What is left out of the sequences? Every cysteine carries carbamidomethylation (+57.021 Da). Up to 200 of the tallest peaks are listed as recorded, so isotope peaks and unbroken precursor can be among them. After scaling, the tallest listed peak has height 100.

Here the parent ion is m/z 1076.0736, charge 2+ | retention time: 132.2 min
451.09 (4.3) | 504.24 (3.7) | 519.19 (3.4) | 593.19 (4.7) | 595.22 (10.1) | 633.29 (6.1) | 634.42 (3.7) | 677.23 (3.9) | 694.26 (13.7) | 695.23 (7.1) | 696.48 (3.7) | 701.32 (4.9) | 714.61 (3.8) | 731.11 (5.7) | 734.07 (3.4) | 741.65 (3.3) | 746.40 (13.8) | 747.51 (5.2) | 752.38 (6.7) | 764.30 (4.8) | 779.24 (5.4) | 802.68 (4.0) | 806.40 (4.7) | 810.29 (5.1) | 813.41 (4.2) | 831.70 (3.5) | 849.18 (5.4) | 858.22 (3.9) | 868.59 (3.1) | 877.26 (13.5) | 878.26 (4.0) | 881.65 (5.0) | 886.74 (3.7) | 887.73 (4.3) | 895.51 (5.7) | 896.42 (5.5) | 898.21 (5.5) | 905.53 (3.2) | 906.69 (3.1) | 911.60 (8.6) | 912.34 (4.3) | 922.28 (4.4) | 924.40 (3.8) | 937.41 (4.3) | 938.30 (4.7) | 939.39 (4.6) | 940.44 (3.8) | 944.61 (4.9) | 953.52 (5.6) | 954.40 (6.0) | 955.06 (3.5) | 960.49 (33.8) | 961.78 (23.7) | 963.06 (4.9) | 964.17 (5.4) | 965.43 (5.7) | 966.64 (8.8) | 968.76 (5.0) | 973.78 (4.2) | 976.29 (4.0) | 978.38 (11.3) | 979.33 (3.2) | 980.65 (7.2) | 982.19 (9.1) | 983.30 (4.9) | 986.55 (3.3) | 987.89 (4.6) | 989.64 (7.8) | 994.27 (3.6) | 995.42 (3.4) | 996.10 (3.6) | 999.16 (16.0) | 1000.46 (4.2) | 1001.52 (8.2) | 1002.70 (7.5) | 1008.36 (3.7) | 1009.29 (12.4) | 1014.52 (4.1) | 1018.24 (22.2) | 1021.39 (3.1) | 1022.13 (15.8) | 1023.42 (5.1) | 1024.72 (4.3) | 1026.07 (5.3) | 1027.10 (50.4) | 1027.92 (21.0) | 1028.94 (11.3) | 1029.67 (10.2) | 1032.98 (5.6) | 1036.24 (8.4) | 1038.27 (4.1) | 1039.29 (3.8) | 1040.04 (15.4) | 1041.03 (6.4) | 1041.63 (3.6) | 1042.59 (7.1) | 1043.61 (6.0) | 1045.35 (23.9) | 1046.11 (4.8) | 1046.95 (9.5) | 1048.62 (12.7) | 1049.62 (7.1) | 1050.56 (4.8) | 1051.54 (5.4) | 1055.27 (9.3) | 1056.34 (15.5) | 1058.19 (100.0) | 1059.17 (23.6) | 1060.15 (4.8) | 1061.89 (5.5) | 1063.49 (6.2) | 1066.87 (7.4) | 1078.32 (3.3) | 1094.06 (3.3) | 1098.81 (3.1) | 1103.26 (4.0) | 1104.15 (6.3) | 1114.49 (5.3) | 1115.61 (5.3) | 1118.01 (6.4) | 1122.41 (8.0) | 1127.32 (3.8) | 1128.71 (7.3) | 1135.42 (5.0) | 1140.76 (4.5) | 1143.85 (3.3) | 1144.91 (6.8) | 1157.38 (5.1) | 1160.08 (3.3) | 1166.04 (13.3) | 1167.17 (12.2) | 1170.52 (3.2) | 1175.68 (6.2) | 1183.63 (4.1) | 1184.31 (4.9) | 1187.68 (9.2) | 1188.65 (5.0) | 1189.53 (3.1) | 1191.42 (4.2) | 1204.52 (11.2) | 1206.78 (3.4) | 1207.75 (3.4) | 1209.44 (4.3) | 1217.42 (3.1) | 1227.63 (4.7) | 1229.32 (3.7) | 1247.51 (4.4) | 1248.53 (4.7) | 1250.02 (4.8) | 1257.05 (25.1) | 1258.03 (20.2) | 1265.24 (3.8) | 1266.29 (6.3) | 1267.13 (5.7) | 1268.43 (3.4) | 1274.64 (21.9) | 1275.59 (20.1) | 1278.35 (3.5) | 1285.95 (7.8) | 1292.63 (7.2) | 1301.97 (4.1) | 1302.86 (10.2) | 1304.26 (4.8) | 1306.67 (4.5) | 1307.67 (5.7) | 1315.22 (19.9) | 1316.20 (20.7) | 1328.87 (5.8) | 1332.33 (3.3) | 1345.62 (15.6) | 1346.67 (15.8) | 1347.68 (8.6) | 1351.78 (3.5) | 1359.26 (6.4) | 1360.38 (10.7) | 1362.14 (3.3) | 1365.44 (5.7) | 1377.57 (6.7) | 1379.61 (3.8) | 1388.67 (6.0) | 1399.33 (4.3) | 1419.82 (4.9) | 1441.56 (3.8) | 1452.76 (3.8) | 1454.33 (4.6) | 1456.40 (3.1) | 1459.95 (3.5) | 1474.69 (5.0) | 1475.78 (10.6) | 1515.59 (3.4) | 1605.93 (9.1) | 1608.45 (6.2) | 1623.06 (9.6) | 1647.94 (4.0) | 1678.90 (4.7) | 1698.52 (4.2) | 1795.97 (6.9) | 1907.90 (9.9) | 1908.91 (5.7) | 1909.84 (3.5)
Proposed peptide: LLDMGFEASINTILEFLPK
Posterior probability: 90%
Runners-up: none close
Mass error: -0.3 ppm; Intensity explained: 14%; Cleavages seen: 11 of 18; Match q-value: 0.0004; Protein match: ATP-dependent RNA helicase DDX55 (DDX55, Q8NHQ9); Residues: 176-194; Organism: Homo sapiens; Precursor neutral mass: 2150.133 Da
Matched peaks: 504.24 y4, 633.29 y5, 677.23 b6, 746.40 y6, 747.51 y6 isotope, 877.26 b8, 878.26 b8 isotope, 960.49 y8, 1187.68 y10, 1188.65 y10 isotope, 1191.42 b11, 1274.64 y11, 1275.59 y11 isotope, 1292.63 b12, 1345.62 y12, 1346.67 y12 isotope, 1474.69 y13, 1678.90 y15, 1907.90 b17, 1908.91 b17 isotope

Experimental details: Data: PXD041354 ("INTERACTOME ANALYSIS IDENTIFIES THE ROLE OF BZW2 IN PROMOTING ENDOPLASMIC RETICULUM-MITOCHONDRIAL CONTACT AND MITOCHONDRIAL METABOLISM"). The sample derives from Homo sapiens. Recorded for this sample: strain: HEK293; material: cells; genotype: stable BZW2 expression; extract: anti-FLAG immunoprecipitation. The digestion used trypsin. These are CID spectra acquired on Orbitrap Fusion. MS2 resolution: low (0.5 m/z tolerance).